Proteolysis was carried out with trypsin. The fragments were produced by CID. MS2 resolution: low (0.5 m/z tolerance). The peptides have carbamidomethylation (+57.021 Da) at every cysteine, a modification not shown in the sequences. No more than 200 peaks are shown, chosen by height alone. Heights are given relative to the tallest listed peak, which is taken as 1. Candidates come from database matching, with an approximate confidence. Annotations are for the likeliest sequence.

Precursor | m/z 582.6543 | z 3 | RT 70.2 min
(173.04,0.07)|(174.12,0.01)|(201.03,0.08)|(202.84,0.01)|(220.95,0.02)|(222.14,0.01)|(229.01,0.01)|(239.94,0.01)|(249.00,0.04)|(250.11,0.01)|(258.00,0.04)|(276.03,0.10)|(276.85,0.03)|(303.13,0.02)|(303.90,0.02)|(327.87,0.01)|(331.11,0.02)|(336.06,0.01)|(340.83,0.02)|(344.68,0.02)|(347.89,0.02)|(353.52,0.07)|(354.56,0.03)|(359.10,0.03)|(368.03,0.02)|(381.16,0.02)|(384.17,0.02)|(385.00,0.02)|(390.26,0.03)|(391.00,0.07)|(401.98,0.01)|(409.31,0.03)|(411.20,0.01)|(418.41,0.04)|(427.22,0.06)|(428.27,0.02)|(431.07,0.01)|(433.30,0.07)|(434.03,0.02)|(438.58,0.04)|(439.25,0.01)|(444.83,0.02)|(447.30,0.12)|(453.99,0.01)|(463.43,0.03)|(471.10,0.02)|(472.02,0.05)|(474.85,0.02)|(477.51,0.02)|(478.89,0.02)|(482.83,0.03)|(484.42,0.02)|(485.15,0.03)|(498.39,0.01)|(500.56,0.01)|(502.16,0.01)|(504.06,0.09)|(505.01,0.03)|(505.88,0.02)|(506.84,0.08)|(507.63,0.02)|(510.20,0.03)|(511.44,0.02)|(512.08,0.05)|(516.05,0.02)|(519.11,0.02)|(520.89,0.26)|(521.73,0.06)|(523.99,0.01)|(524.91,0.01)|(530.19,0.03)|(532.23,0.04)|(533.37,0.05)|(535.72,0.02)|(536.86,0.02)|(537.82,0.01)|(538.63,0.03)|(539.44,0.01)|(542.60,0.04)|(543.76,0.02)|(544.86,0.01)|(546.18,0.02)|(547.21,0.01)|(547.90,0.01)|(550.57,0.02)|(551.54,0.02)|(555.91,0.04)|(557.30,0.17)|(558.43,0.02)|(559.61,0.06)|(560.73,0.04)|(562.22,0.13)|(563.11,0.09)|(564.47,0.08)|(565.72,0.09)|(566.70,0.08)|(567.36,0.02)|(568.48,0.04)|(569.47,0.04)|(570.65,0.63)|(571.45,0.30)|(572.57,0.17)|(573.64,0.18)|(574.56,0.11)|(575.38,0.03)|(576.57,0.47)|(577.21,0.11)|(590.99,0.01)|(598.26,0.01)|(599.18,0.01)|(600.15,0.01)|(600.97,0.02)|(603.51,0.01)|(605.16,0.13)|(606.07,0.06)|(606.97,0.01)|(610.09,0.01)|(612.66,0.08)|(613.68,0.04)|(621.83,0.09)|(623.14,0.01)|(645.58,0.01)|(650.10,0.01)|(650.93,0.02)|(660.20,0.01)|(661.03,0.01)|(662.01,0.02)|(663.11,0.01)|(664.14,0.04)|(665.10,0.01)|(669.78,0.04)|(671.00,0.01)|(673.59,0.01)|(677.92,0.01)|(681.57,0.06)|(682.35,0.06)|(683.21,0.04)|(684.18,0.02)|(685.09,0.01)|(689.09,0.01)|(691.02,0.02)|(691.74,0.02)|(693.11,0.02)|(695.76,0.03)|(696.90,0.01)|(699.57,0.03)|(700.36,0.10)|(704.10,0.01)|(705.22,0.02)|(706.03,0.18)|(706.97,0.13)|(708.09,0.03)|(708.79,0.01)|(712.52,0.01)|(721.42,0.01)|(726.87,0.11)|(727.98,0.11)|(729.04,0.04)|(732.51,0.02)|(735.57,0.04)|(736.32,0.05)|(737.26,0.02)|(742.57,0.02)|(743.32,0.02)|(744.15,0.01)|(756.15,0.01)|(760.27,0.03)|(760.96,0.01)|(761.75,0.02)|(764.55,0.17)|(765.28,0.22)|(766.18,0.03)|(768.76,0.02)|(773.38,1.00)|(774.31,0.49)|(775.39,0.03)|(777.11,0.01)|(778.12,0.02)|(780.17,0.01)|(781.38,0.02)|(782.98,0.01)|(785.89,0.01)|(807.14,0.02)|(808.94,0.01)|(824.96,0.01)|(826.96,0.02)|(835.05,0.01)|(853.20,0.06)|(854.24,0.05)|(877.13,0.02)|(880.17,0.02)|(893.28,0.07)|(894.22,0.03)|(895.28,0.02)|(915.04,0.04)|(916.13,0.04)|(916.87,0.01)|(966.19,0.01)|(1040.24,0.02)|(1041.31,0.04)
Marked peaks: 276.03 -> y2; 391.00 -> y3; 504.06 -> y4; 605.16 -> y5; 706.03 -> y6; 853.20 -> y7; 700.36 -> y12 2+; 773.38 -> y13 2+; 201.03 -> b2; 520.89 -> b9 2+; 621.83 -> b11 2+; 562.22 -> b10-H2O 2+; 726.87 -> b13-H2O 2+; 173.04 -> a2; 447.30 -> b8 2+ or b4; 576.57 -> p-H2O 3+; 505.01 -> y4 isotope; 606.07 -> y5 isotope
Sequence: SLFVHVPLFTTIDEK (firm, 99%)
Mods: none
Theoretical neutral mass: 1744.9400 Da
Precursor error: +0.6 ppm
Intensity explained: 31%
Cleavages seen: 8 of 14
Observed mass: 1744.941 Da
Stretches of unproven order: S1-L2, V4-L8, E14-K15